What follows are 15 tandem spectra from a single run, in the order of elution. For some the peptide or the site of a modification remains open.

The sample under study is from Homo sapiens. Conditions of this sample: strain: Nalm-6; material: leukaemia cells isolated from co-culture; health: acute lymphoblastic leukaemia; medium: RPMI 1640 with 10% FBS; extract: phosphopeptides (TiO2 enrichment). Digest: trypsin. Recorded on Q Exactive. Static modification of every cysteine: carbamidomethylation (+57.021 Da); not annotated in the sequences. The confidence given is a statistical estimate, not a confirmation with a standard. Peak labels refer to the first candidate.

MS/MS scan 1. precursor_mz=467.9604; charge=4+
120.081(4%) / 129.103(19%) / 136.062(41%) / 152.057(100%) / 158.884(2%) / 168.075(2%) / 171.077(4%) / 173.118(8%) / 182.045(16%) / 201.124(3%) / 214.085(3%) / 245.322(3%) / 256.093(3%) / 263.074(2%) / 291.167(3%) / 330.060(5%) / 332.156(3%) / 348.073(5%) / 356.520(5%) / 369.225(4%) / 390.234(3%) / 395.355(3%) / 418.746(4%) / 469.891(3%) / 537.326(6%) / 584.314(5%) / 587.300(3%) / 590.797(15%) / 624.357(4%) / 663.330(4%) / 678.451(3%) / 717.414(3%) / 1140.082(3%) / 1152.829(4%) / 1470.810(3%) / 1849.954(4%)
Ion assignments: 537.326 y4, 624.357 y5, 369.225 y6 2+, 263.074 b2, 129.103 y1-H2O, 590.797 y11-H3PO4 2+
Rank 1: DM[+15.9949]SLKDS[+79.9663]GSDLSHRPK (about even); DM[+15.9949]SLKDSGS[+79.9663]DLSHRPK (less likely); DM[+15.9949]S[+79.9663]LKDSGSDLSHRPK (less likely)
Too few site-determining ions to place the modification firmly.

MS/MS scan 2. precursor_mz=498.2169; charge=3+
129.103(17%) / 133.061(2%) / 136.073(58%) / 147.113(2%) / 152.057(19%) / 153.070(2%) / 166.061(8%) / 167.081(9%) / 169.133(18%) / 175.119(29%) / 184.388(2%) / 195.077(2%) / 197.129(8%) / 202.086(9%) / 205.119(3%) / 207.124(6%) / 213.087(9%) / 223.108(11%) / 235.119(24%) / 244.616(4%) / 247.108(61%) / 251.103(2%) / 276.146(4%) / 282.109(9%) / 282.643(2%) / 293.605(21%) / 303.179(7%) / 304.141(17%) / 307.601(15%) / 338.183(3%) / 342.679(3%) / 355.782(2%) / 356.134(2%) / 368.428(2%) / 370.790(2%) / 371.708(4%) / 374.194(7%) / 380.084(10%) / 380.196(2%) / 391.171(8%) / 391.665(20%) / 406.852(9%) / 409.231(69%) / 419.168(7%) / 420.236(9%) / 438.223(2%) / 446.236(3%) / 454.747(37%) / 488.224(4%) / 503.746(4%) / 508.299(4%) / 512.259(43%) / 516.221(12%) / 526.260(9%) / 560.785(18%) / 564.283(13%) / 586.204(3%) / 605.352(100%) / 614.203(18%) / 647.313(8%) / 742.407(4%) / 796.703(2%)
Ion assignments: 175.119 y1, 409.231 y3, 205.119 y3 2+, 508.299 y4, 605.352 y5, 303.179 y5 2+, 742.407 y6, 371.708 y6 2+, 420.236 y7 2+, 406.852 y10 3+, 454.747 y8-H3PO4 2+, 512.259 y9-H3PO4 2+, 560.785 y10-H3PO4 2+, 247.108 a2, 169.133 PV-CO internal, 197.129 PV internal, 207.124 PH-CO internal, 213.087 PD internal, 235.119 PH internal, 380.084 PDS[+79.9663] internal, 136.073 imm. Y
Rank 1: [-17.0265]-QYPDS[+79.9663]PHPVPHR (almost certain)
Molecular formula: C64H90N19O21P
Explained intensity: 64%

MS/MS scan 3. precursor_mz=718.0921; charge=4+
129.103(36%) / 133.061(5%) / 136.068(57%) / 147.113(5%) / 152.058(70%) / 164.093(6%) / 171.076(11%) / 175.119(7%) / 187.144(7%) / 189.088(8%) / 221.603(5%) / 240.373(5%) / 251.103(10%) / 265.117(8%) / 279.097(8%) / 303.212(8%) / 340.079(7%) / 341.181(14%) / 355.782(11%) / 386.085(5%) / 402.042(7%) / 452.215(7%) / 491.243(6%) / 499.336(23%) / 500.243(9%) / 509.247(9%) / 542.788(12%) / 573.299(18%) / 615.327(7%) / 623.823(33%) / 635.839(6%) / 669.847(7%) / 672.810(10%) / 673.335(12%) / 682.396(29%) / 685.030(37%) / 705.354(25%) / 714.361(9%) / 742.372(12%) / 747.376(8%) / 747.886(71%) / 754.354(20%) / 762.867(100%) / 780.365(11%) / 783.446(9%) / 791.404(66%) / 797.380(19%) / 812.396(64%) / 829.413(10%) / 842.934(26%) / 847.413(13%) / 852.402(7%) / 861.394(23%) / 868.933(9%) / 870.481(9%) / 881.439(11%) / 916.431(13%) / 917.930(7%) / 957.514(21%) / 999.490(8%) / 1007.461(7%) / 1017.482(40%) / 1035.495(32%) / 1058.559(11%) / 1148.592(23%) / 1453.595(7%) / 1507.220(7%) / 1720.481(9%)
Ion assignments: 147.113 y1, 303.212 y2, 499.336 y4, 780.365 y7, 881.439 y8, 672.810 y13 2+, 754.354 y14 2+, 861.394 y16 2+, 917.930 y17 2+, 847.413 b9, 1035.495 b11, 1148.592 b12, 129.103 y1-H2O, 705.354 y6-H2O, 682.396 y7-H3PO4, 783.446 y8-H3PO4, 870.481 y9-H3PO4, 957.514 y10-H3PO4, 1058.559 y11-H3PO4, 573.299 y12-H3PO4 2+, 623.823 y13-H3PO4 2+, 762.867 y15-H3PO4 2+, 812.396 y16-H3PO4 2+, 852.402 y16-H2O 2+, 868.933 y17-H3PO4 2+, 742.372 b8-H2O, 829.413 b9-H2O, 916.431 b10-H2O, 1017.482 b11-H2O, 509.247 b11-H2O 2+, 615.327 b13-H2O 2+, 673.335 b14-NH3 2+, 171.076 ST-H2O internal, 189.088 ST internal, 251.103 DY-CO internal, 265.117 YT internal, 279.097 DY internal
Rank 1: KVTGTEGSSSTLVDYTSTSSTGGS[+79.9663]PVRK (almost certain)
Molecular formula: C115H194N33O50P
Explained intensity: 58%

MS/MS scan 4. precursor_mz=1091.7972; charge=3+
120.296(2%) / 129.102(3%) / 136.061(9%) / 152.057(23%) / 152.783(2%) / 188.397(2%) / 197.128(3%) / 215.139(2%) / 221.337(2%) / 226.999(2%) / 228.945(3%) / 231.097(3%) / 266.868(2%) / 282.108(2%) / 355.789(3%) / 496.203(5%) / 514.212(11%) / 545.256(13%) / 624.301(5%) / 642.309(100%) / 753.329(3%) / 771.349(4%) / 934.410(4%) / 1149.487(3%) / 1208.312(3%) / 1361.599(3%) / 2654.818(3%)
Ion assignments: 545.256 y5, 642.309 y6, 771.349 y7, 934.410 y8, 1149.487 y10, 1361.599 y12, 215.139 b2, 129.102 y1-H2O, 624.301 y6-H2O, 753.329 y7-H2O, 197.128 b2-H2O, 231.097 TE internal, 496.203 PPGED internal
Rank 1: ITETGAVKPTGECSGEQS[+79.9663]PDTNYEPPGEDK (about even); ITETGAVKPTGECS[+79.9663]GEQSPDTNYEPPGEDK (less likely); ITET[+79.9663]GAVKPTGECSGEQSPDTNYEPPGEDK (less likely)
Too few site-determining ions to place the modification firmly.

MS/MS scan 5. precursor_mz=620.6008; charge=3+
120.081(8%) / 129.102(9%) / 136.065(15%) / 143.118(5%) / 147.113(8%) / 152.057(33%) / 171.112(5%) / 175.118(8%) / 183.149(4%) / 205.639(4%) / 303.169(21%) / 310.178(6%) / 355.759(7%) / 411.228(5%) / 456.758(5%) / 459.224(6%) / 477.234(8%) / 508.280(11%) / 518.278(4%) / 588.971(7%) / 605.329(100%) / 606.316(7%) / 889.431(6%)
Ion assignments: 147.113 y1, 310.178 y2, 411.228 y3, 508.280 y4, 605.329 y5, 303.169 y5 2+, 171.112 b2, 129.102 y1-H2O, 143.118 a2, 459.224 PPTY internal
Rank 1: VATLNSEEES[+79.9663]DPPTYK (less likely); VATLNS[+79.9663]EEESDPPTYK (less likely); VAT[+79.9663]LNSEEESDPPTYK (less likely)
Too few site-determining ions to place the modification firmly.

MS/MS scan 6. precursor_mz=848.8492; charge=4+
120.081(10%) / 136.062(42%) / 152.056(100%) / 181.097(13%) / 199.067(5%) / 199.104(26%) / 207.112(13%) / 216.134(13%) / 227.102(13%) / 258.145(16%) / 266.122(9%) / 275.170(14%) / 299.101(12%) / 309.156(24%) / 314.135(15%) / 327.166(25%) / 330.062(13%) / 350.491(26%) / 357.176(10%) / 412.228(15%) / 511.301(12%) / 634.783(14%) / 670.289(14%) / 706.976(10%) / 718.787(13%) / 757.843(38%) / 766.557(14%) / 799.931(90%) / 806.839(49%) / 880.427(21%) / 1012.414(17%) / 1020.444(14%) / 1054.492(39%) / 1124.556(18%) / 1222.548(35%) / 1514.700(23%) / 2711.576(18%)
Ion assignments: 275.170 y2, 412.228 y3, 511.301 y4, 806.839 y14 2+, 1020.444 y18 2+, 258.145 y2-NH3, 880.427 y8-H3PO4, 1054.492 y10-H3PO4, 1514.700 y14-H3PO4, 757.843 y14-H3PO4 2+, 718.787 b13-H2O 2+, 309.156 PTQ-H2O internal, 314.135 PES internal, 327.166 PTQ internal, 120.081 imm. F
Rank 1: TNS[+79.9663]DSALHQSTMTPTQPESFSSGS[+79.9663]QDVHQK (less likely); TNSDS[+79.9663]ALHQSTMTPTQPESFSSGS[+79.9663]QDVHQK (less likely); TNSDSALHQS[+79.9663]TMTPTQPESFSSGS[+79.9663]QDVHQK (less likely); T[+79.9663]NSDSALHQSTMTPTQPESFSSGS[+79.9663]QDVHQK (less likely)
Too few site-determining ions to place the modification firmly.

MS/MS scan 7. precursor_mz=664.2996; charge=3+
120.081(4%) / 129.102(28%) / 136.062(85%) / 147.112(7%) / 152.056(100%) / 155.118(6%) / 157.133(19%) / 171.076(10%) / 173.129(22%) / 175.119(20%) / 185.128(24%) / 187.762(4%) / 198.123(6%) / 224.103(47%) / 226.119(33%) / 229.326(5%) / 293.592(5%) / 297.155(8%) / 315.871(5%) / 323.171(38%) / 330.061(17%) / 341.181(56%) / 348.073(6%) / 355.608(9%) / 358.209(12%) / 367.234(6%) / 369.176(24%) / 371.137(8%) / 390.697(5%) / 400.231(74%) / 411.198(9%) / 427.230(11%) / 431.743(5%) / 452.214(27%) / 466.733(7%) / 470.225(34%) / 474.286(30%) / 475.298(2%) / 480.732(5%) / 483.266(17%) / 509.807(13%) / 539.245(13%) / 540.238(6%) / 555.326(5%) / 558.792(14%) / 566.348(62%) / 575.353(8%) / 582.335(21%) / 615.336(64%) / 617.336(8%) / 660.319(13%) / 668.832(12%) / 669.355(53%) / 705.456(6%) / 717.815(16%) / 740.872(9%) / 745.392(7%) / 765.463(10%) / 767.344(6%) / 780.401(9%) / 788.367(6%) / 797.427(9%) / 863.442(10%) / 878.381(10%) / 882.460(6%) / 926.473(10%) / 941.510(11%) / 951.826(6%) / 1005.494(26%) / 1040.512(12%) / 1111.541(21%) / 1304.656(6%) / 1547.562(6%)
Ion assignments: 175.119 y1, 400.231 y3, 767.344 y6, 717.815 y12 2+, 369.176 b4, 470.225 b5, 483.266 y4-H3PO4, 582.335 y5-H3PO4, 797.427 y7-H3PO4, 878.381 y7-NH3, 926.473 y8-H3PO4, 1040.512 y9-H3PO4, 1111.541 y10-H3PO4, 668.832 y12-H3PO4 2+, 452.214 b5-H2O, 539.245 b6-H2O, 341.181 a4, 297.155 PQA internal, 411.198 PQAN internal, 540.238 PQANE internal
Rank 1: [-17.0265]-QGSITSPQANEQSVT[+79.9663]PQR (almost certain)
Molecular formula: C78H128N25O34P
Explained intensity: 30%

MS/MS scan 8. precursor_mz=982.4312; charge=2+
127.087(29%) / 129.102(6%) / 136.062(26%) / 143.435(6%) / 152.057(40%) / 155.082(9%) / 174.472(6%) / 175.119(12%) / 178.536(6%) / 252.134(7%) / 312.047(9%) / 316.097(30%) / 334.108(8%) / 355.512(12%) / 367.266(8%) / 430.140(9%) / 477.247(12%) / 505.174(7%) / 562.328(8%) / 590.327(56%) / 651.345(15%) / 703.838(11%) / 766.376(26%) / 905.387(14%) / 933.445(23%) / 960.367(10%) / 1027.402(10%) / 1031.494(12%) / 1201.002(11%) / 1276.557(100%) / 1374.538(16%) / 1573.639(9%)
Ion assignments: 175.119 y1, 1374.538 y12, 905.387 y17 2+, 155.082 b2, 252.134 b3, 477.247 b6, 590.327 b7, 1276.557 y12-H3PO4, 127.087 a2, 933.445 prec-H3PO4 2+
Rank 1: GPPGPALPATMNNSSS[+79.9663]ETR (less likely); GPPGPALPATMNNSS[+79.9663]SETR (less likely); GPPGPALPATMNNS[+79.9663]SSETR (less likely); GPPGPALPATMNNSSSET[+79.9663]R (less likely)
Too few site-determining ions to place the modification firmly.

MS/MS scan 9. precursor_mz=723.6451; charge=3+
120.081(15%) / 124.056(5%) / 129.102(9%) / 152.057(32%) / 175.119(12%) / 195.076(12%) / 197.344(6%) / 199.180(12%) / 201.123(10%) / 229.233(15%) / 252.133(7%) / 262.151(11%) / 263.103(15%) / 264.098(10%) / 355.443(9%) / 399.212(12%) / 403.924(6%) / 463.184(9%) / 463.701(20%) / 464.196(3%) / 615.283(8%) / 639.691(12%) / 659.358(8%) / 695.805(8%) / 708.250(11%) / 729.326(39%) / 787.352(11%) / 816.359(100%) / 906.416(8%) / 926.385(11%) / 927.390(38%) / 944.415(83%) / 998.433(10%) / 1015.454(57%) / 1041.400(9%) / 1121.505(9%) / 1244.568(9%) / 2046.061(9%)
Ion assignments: 175.119 y1, 262.151 y2, 399.212 y3, 615.283 y5, 729.326 y6, 816.359 y7, 944.415 y8, 1015.454 y9, 1041.400 b9, 927.390 y8-NH3, 464.196 y8-NH3 2+, 998.433 y9-NH3, 787.352 y14-NH3 2+, 195.076 b2-NH3, 201.123 TV internal, 263.103 FD internal, 463.184 EAFD internal, 120.081 imm. F
Rank 1: NPS[+79.9663]TVEAFDLAQSNSEHSR (about even); NPST[+79.9663]VEAFDLAQSNSEHSR (less likely)
Too few site-determining ions to place the modification firmly.

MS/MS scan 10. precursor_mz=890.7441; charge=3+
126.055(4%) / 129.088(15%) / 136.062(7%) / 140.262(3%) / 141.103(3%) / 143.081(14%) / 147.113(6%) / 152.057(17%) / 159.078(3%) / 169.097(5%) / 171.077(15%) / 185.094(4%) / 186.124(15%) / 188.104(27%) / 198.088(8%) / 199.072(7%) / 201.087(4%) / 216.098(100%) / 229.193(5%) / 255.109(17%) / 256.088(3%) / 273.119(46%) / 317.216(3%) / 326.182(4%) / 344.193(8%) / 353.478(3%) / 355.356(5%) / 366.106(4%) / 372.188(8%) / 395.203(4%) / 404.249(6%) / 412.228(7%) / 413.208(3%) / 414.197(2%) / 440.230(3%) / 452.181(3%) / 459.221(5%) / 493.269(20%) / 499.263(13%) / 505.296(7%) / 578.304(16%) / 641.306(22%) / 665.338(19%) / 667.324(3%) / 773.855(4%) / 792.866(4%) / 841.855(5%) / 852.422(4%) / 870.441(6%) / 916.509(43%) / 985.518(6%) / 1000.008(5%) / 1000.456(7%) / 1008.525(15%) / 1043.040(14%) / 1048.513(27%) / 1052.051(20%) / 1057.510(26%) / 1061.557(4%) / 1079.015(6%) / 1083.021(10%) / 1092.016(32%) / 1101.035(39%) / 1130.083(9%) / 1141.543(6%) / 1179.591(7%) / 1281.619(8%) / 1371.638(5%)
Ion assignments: 147.113 y1, 317.216 y3, 404.249 y4, 505.296 y5, 916.509 y9, 1281.619 y12, 641.306 y12 2+, 216.098 b2, 273.119 b3, 372.188 b4, 459.221 b5, 870.441 b9, 985.518 y10-H3PO4, 493.269 y10-H3PO4 2+, 1057.510 y21-H3PO4 2+, 1101.035 y22-H3PO4 2+, 198.088 b2-H2O, 199.072 b2-NH3, 255.109 b3-H2O, 256.088 b3-NH3, 852.422 b9-H2O, 188.104 a2, 344.193 a4, 141.103 PA-CO internal, 159.078 TG internal, 169.097 PA internal, 185.094 SP internal, 366.106 PTS[+79.9663] internal, 412.228 PASR internal
Rank 1: NTGVSPASRPS[+79.9663]PGTPTS[+79.9663]PSNLTSGLK (more likely than not); NTGVSPASRPSPGT[+79.9663]PTS[+79.9663]PSNLTSGLK (less likely)
Too few site-determining ions to place the modification firmly.

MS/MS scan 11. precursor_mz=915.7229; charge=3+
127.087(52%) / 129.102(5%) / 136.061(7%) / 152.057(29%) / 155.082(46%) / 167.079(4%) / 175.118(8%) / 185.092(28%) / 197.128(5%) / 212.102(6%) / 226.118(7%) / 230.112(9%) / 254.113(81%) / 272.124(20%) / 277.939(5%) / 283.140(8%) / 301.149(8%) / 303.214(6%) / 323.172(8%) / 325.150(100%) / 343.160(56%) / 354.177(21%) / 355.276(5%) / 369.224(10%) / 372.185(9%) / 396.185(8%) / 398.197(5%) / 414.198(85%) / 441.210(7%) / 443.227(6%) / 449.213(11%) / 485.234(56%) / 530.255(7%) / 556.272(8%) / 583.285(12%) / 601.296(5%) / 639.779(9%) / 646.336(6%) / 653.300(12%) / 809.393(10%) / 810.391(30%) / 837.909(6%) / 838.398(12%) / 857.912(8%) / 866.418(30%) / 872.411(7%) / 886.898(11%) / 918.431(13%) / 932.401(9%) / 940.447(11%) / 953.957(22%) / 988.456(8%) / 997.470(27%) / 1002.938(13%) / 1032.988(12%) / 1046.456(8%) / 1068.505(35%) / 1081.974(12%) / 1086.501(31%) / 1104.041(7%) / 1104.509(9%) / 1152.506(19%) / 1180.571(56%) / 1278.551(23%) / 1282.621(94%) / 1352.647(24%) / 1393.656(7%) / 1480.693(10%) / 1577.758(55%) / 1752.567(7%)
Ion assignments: 175.118 y1, 303.214 y2, 1278.551 y13, 639.779 y13 2+, 185.092 b2, 272.124 b3, 343.160 b4, 414.198 b5, 485.234 b6, 556.272 b7, 1180.571 y13-H3PO4, 1002.938 y23-H3PO4 2+, 1046.456 y24-H3PO4 2+, 1081.974 y25-H3PO4 2+, 167.079 b2-H2O, 254.113 b3-H2O, 325.150 b4-H2O, 396.185 b5-H2O, 838.398 b11-H2O, 127.087 PG-CO internal, 155.082 PG internal, 212.102 GPG internal, 230.112 ASA internal, 301.149 ASAA internal, 372.185 GGEK internal
Rank 1: [+42.0106]-AASAAAASAAAASAASGS[+79.9663]PGPGEGS[+79.9663]AGGEKR (more likely than not); [+42.0106]-AASAAAASAAAASAAS[+79.9663]GSPGPGEGS[+79.9663]AGGEKR (less likely); [+42.0106]-AASAAAASAAAAS[+79.9663]AASGSPGPGEGS[+79.9663]AGGEKR (less likely)
Too few site-determining ions to place the modification firmly.

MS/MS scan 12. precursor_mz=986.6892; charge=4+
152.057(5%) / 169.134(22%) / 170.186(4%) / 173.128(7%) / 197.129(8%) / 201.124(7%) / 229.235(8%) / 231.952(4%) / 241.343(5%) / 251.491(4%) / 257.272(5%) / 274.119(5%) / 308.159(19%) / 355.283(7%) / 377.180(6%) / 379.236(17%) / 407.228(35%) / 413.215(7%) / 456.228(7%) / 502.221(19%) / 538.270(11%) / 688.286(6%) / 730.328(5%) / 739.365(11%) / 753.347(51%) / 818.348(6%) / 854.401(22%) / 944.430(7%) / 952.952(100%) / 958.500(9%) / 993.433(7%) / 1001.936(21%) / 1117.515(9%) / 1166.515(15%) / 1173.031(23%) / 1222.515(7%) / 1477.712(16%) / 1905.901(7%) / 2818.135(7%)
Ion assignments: 413.215 y3, 753.347 y6, 377.180 y6 2+, 854.401 y7, 1477.712 y13, 739.365 y13 2+, 1001.936 y18 2+, 1166.515 y22 2+, 308.159 b3, 407.228 b4, 538.270 b5, 952.952 y18-H3PO4 2+, 993.433 y18-NH3 2+, 1117.515 y22-H3PO4 2+, 379.236 a4, 169.134 VP-CO internal, 173.128 SI-CO internal, 197.129 VP internal, 201.124 SI internal, 456.228 PVMQ internal
Rank 1: [-17.0265]-QVPVMQGTGM[+15.9949]QGASIQGGSQPGGFS[+79.9663]PGQNQVTPQDHEK (about even)

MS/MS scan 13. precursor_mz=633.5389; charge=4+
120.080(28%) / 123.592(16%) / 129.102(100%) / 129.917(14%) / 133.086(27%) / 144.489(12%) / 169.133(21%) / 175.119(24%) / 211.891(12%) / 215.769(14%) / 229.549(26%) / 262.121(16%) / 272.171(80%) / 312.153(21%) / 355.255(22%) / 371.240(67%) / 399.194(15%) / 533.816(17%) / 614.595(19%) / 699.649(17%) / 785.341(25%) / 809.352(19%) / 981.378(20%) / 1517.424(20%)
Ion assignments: 175.119 y1, 272.171 y2, 371.240 y3, 785.341 y7-H3PO4, 981.378 y16-NH3 2+, 312.153 PVD internal, 120.080 imm. F
Rank 1: KLPVDSVFNKFEDEDS[+79.9663]DDVPR (about even); KLPVDS[+79.9663]VFNKFEDEDSDDVPR (less likely)
Too few site-determining ions to place the modification firmly.

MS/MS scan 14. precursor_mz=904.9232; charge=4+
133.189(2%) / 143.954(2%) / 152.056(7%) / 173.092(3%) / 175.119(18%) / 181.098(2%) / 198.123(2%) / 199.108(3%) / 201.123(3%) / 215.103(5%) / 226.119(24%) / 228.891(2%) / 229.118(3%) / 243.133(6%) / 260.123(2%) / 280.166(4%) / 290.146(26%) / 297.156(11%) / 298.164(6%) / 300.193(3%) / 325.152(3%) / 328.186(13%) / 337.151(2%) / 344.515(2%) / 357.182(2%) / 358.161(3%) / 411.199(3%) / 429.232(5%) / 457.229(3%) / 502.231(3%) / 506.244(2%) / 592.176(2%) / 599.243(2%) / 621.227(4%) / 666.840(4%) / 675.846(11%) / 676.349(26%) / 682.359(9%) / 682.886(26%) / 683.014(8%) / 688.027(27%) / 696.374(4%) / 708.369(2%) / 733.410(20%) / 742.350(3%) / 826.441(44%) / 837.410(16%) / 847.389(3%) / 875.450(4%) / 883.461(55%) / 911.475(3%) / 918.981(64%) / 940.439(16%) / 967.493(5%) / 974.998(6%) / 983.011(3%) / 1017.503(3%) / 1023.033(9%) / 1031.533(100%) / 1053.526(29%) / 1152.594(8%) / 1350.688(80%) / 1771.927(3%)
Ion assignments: 175.119 y1, 290.146 y2, 502.231 y4, 682.886 y12 2+, 733.410 y13 2+, 826.441 y15 2+, 883.461 y16 2+, 918.981 y17 2+, 983.011 y18 2+, 1031.533 y19 2+, 688.027 y19 3+, 1152.594 y21 2+, 173.092 b2, 260.123 b3, 1023.033 y19-NH3 2+, 621.227 b6-H3PO4, 181.098 TP-H2O internal, 198.123 PQ-CO internal, 199.108 TP internal, 226.119 PQ internal, 243.133 LE internal, 297.156 PQA internal, 411.199 PQAN internal
Rank 1: TAST[+79.9663]PT[+79.9663]PPQTGGGLEPQANGETPQVAVIVRPDDR (more likely than not); TAST[+79.9663]PTPPQT[+79.9663]GGGLEPQANGETPQVAVIVRPDDR (less likely)
Too few site-determining ions to place the modification firmly.

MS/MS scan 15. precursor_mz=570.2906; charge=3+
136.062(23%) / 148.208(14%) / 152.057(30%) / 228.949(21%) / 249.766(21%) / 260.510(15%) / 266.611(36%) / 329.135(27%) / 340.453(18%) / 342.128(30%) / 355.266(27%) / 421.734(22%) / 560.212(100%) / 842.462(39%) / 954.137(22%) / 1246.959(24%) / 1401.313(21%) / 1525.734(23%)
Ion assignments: 842.462 y8, 421.734 y8 2+, 560.212 b5, 342.128 PED internal
Rank 1: TPS[+79.9663]PPPPIPEDIALGK (less likely); T[+79.9663]PSPPPPIPEDIALGK (less likely)
Too few site-determining ions to place the modification firmly.